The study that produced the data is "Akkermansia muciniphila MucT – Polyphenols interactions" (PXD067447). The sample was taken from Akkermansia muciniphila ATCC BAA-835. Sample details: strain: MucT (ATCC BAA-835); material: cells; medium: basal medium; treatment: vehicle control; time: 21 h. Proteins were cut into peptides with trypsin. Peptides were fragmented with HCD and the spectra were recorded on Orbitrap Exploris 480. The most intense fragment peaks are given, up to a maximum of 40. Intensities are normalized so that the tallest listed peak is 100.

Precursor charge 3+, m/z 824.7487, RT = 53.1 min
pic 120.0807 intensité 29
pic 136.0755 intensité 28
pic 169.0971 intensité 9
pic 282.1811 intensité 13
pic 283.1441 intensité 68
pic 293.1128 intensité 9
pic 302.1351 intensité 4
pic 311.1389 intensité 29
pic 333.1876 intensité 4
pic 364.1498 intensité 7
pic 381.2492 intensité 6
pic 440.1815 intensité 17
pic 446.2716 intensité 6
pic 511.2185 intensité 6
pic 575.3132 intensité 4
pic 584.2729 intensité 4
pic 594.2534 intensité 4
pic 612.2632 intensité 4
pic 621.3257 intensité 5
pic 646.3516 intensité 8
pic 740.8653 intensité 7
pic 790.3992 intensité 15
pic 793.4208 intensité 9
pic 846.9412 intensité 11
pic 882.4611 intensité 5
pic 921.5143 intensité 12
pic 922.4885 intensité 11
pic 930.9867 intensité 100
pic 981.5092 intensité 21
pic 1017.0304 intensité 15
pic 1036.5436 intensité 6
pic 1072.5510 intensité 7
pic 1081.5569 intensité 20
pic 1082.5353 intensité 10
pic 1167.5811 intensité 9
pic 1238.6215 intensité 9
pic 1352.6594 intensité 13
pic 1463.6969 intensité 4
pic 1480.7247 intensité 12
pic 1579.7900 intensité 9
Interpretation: FYEATPAIVQNAMDKFAELTGR
Reliability: near certain
PTMs: none; Theoretical neutral mass: 2471.2155 Da; Precursor mass error: +3.5 ppm; Matched intensity: 95%; Cleavages seen: 18 of 21; Protein match: Pyruvate flavodoxin/ferredoxin oxidoreductase domain protein (Amuc_0799, B2UQ98); Position in protein: 239-260; Measured neutral mass: 2471.224 Da; Order not shown by the fragments: F1-Y2, T20-R22
Assignments:
333.1876: y3
446.2716: y4
575.3132: y5
646.3516: y6
793.4208: y7
921.5143: y8
1036.5436: y9
1167.5811: y10
1238.6215: y11
1352.6594: y12
1480.7247: y13
740.8653: y13^2
1579.7900: y14
790.3992: y14^2
846.9412: y15^2
882.4611: y16^2
930.9867: y17^2
981.5092: y18^2
1017.0304: y19^2
1081.5569: y20^2
311.1389: b2
440.1815: b3
511.2185: b4
612.2632: b5
1463.6969: y13-NH3
1072.5510: y20-H2O^2
594.2534: b5-H2O
283.1441: a2
584.2729: a5
169.0971: int. PA
282.1811: int. PAI
293.1128: int. YE
302.1351: int. EAT
364.1498: int. YEA
381.2492: int. PAIV
120.0807: imm. F
136.0755: imm. Y